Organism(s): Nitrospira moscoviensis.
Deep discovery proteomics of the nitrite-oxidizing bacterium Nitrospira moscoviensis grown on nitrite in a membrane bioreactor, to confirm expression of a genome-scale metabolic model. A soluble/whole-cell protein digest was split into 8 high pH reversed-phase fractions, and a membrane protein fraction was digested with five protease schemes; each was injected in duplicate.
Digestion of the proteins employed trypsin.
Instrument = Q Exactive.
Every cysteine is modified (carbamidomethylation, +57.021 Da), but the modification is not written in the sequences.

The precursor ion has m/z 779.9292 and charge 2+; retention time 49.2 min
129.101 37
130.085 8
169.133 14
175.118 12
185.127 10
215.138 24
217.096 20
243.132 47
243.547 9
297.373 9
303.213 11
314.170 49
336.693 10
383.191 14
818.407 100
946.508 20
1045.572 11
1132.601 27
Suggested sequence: LEALSVKPEFAAQR
P(correct): 99%
Mods: none
Molecular formula: C70H115N19O21
Mass error: -4.9 ppm
Matched intensity: 70%
Bond coverage: 7 of 13
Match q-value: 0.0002
Protein match: Uncharacterized protein (NITMOv2_3826, A0A0K2GGX9)
Residues: 26-39
Protein's organism: Nitrospira moscoviensis
Fragment assignments: y1 = 175.118, y7 = 818.407, y8 = 946.508, y9 = 1045.572, y10 = 1132.601, b2 = 243.132, b3 = 314.170, a2 = 215.138, internal AL = 185.127